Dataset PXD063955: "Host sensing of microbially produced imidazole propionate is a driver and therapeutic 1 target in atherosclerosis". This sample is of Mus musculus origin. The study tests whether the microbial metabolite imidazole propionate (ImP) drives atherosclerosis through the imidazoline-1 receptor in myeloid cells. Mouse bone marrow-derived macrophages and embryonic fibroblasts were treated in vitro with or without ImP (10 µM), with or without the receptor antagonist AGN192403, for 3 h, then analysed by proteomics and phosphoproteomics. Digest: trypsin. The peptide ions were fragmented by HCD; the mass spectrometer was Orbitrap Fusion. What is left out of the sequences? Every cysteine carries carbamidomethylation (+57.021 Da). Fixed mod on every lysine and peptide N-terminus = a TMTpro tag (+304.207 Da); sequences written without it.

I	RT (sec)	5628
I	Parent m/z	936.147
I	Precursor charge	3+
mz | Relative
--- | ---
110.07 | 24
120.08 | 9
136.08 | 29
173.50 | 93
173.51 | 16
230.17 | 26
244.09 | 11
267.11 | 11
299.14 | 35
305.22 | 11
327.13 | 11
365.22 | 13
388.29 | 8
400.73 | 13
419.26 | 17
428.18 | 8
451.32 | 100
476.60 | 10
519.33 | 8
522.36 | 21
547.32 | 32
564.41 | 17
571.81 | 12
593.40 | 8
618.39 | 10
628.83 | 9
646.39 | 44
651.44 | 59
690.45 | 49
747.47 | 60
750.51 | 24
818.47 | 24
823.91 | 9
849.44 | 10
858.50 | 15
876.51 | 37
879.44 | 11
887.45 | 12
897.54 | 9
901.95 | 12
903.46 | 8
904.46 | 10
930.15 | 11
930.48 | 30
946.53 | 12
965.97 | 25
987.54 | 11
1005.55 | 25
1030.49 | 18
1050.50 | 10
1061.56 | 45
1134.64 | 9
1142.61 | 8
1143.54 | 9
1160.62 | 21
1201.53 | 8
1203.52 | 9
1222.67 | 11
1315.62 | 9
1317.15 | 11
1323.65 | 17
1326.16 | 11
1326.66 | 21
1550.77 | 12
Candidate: NQVTAQDVFQDNHEEGPAAK
Reliability: 0.99
Alternatives: none in contention
Modifications: only the fixed ones
Formula: C108[13C]14H190N30[15N]4O41
Matched intensity: 58%
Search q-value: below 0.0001
Measured neutral mass: 2805.419 Da
Stretches of unproven order: T4-A5, F9-D11
Annotated peaks:
- 451.32: y(1)
- 747.47: y(5)
- 690.45: y(4)
- 1061.56: b(7)
- 646.39: b(3)
- 876.51: y(6)
- 547.32: b(2)
- 930.48: parent-17^3
- 1005.55: y(7)
- 965.97: b(14)^2
- 110.07: imm. H
- 818.47: b(5)
- 1160.62: b(8)
- 522.36: y(2)
- 1030.49: b(15)^2
- 419.26: b(1)
- 858.50: y(6)-18
- 1550.77: b(11)
- 571.81: y(8)^2
- 946.53: b(6)
- 305.22: tag ion
- 987.54: y(7)-18
- 244.09: internal-QD
- 930.15: parent-18^3
- 267.11: internal-HE
- 1050.50: b(16)-17^2
- 618.39: a(3)
- 823.91: y(12)^2
- 120.08: imm. F
- 628.83: y(9)^2
- 1142.61: y(8)
- 519.33: a(2)
- 593.40: y(3)